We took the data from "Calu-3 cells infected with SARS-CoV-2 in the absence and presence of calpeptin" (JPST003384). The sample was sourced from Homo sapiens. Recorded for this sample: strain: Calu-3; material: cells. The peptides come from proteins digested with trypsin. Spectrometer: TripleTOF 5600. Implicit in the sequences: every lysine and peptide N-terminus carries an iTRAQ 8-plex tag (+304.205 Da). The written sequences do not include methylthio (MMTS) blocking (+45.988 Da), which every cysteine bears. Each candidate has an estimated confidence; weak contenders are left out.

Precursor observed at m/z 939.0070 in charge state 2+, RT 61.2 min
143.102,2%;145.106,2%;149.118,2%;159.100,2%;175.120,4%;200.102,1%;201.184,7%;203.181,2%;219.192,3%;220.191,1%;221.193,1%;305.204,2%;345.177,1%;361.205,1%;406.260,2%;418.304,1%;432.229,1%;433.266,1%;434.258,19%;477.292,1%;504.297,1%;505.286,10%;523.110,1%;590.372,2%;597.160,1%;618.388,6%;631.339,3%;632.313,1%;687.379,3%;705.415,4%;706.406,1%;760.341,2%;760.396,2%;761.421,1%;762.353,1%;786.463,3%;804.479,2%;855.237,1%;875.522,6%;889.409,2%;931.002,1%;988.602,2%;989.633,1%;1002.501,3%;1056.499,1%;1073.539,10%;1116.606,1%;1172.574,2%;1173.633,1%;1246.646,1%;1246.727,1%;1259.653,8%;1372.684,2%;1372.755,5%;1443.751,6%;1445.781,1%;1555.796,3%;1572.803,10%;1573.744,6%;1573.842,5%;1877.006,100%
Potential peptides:
#1 EALSVALEEAQAWR (0.99)
Mods: only the fixed ones
Formula: C76[13C]7H133N22[15N]O26
Theoretical neutral mass: 1875.9997 Da
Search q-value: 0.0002
Observed mass: 1875.999 Da
Residues whose order the peaks leave open: A10-Q11
Fragment annotation:
143.102,2% ?;145.106,2% ?;149.118,2% ?;159.100,2% ?;175.120,4% y1+;200.102,1% ?;201.184,7% ?;203.181,2% ?;219.192,3% ?;220.191,1% ?;221.193,1% ?;305.204,2% ?;345.177,1% ?;361.205,1% y2+;406.260,2% a1+;418.304,1% ?;432.229,1% y3+;433.266,1% ?;434.258,19% b1+;477.292,1% a2+;504.297,1% ?;505.286,10% b2+;523.110,1% ?;590.372,2% a3+;597.160,1% ?;618.388,6% b3+;631.339,3% y5+;632.313,1% ?;687.379,3% ?;705.415,4% b4+;706.406,1% ?;760.341,2% ?;760.396,2% ?;761.421,1% ?;762.353,1% ?;786.463,3% b5-H2O+;804.479,2% b5+;855.237,1% ?;875.522,6% b6+;889.409,2% y7+;931.002,1% ?;988.602,2% b7+;989.633,1% ?;1002.501,3% y8+;1056.499,1% y9-NH3+;1073.539,10% y9+;1116.606,1% ?;1172.574,2% ?;1173.633,1% ?;1246.646,1% ?;1246.727,1% ?;1259.653,8% y11+;1372.684,2% ?;1372.755,5% ?;1443.751,6% y13+;1445.781,1% b11+;1555.796,3% ?;1572.803,10% ?;1573.744,6% ?;1573.842,5% ?;1877.006,100% prec+